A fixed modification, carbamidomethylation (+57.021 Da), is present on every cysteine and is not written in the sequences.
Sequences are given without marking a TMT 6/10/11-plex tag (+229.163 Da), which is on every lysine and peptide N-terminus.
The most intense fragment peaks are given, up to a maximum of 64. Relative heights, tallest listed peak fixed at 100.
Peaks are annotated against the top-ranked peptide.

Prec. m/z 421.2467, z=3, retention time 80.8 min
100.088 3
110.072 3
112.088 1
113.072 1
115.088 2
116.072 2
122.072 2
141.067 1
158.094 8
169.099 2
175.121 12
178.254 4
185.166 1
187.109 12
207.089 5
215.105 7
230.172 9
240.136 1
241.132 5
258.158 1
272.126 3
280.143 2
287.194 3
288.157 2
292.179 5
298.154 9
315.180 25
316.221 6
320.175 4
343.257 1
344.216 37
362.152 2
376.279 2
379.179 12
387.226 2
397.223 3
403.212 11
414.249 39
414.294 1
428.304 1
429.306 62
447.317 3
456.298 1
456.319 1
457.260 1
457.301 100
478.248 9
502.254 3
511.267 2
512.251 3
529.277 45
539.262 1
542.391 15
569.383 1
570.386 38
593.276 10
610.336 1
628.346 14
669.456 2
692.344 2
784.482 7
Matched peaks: 112.088: R-NH3 immonium; 158.094: y_1-NH3; 175.121: y_1; 187.109: int VD-CO; 215.105: int VD; 230.172: tag ion; 258.158: y_2-CH4SO; 272.126: int DVG; 287.194: b_1; 315.180: y_3-CH4SO; 316.221: a_2; 344.216: b_2; 362.152: y_3-NH3; 379.179: y_3; 414.249: y_4-CH4SO; 429.306: a_3; 457.301: b_3; 478.248: y_4; 529.277: y_5-CH4SO; 542.391: a_4; 570.386: b_4; 593.276: y_5; 628.346: y_6-CH4SO; 669.456: b_5; 692.344: y_6; 784.482: b_6
Candidates, best first: {"GGLIVDVGM[+15.9949]R": "99%"}
Formula: C51[13C]4H97N14[15N]O16S
Monoisotopic mass: 1260.7063 Da
Error: +9.5 ppm
Matched intensity: 84%
From protein: 4-hydroxy-3-methylbut-2-enyl diphosphate reductase (ispH, B8G2Q3)
Protein positions: 398-407
Organism: Desulfitobacterium hafniense
Neutral mass: 1260.718 Da
Residues whose order the peaks leave open: G8-M9

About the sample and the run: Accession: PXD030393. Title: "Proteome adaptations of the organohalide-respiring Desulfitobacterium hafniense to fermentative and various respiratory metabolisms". organism=Desulfitobacterium hafniense DCB-2. Recorded for this sample: strain: DCB-2; material: cells; extract: OFF-Gel peptide fraction; fraction: 05. Peptides were generated by digestion with trypsin. MS instrument: Orbitrap Fusion Lumos | fragmentation: HCD.